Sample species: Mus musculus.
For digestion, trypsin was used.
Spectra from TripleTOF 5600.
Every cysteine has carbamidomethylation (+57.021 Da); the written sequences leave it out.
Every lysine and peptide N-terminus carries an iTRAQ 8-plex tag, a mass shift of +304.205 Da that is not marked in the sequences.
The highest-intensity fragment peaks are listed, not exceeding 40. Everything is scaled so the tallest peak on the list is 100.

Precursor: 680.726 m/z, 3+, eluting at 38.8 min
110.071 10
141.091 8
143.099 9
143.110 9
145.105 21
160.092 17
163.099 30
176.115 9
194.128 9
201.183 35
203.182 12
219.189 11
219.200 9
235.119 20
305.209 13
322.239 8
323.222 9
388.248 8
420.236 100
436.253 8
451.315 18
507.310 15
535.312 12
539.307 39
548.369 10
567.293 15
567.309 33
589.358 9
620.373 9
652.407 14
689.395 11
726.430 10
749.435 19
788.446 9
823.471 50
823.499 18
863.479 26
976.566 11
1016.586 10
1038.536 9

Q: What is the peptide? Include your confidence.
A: TTIENIQLPHTLLSR
How sure: confident, 99%
Other candidates: none close

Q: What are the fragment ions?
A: y7 at 823.47 | b5 at 863.48 | b4 at 749.44 | b2 at 507.31 | b6 at 976.57 | imm H at 110.07 | y6 at 726.43 | y5 at 589.36

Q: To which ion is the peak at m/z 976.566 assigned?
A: The annotation at m/z 976.566 is b6, which stands for the first 6 residues (TTIENI), charge 1+.